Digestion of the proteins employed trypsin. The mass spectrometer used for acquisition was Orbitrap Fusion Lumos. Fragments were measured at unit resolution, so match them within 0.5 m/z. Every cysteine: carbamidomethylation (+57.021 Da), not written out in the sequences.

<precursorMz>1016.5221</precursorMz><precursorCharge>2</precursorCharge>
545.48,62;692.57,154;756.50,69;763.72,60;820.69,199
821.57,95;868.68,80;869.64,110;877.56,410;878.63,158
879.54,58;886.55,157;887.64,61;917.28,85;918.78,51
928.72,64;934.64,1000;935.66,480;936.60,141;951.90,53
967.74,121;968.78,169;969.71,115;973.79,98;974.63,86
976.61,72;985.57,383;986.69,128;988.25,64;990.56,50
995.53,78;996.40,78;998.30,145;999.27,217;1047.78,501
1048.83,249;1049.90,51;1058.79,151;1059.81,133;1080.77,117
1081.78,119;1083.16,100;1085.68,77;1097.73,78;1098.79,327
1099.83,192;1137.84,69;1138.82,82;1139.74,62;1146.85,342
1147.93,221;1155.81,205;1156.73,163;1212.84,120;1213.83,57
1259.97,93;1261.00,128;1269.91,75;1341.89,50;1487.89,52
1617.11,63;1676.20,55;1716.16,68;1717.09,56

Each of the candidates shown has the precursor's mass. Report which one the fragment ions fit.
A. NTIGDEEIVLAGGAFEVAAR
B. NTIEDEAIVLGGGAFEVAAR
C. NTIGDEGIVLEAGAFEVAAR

B, peptide NTIEDEAIVLGGGAFEVAAR.

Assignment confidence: almost certain
Ion assignments:
m/z 692.57: y6+
m/z 756.50: b7-NH3+
m/z 763.72: y7+
m/z 820.69: y8+
m/z 821.57: y8+ iso1
m/z 868.68: b8-H2O+
m/z 869.64: b8-NH3+
m/z 877.56: y9+
m/z 878.63: y9+ iso1
m/z 886.55: b8+
m/z 887.64: b8+ iso1
m/z 934.64: y10+
m/z 935.66: y10+ iso1
m/z 967.74: b9-H2O+
m/z 968.78: b9-NH3+
m/z 969.71: b9-NH3+ iso1
m/z 985.57: b9+
m/z 986.69: b9+ iso1
m/z 1047.78: y11+
m/z 1048.83: y11+ iso1
m/z 1080.77: b10-H2O+
m/z 1081.78: b10-NH3+
m/z 1098.79: b10+
m/z 1099.83: b10+ iso1
m/z 1137.84: b11-H2O+
m/z 1138.82: b11-NH3+
m/z 1139.74: b11-NH3+ iso1
m/z 1146.85: y12+
m/z 1147.93: y12+ iso1
m/z 1155.81: b11+
m/z 1156.73: b11+ iso1
m/z 1212.84: b12+
m/z 1213.83: b12+ iso1
m/z 1259.97: y13+
m/z 1269.91: b13+
m/z 1487.89: b15+
m/z 1617.11: b16+
m/z 1716.16: b17+
m/z 1717.09: b17+ iso1